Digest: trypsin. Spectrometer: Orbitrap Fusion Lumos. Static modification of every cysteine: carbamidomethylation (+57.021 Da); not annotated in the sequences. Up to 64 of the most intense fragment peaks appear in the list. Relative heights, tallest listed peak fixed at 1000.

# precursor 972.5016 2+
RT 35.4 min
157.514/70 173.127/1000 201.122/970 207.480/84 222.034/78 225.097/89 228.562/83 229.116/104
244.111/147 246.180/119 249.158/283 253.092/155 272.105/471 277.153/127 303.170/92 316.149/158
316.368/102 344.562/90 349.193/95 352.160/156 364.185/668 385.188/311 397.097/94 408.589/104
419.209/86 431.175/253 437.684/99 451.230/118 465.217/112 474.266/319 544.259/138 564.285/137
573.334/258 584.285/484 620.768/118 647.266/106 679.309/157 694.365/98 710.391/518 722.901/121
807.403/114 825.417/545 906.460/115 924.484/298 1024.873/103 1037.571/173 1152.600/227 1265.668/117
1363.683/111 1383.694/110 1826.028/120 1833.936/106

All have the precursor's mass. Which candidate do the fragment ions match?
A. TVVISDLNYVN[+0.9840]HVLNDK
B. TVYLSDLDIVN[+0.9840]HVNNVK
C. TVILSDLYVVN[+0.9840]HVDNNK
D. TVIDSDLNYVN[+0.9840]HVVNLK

The answer is TVYLSDLDIVN[+0.9840]HVNNVK, option B.

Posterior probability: 99%
Fragment assignments:
a2 173.127
b2 201.122
N[+0.9840]H-CO internal 225.097
DL internal 229.116
y2 246.180
YL-CO internal 249.158
N[+0.9840]H internal 253.092
YL internal 277.153
LSD internal 316.149
VN[+0.9840]H internal 352.160
b3 364.185
SDLD internal 431.175
VN[+0.9840]HV internal 451.230
HVNN internal 465.217
y4 474.266
y5 573.334
y6 710.391
y7 825.417
y8 924.484
y9 1037.571
y10 1152.600
y11 1265.668
y12-NH3 1363.683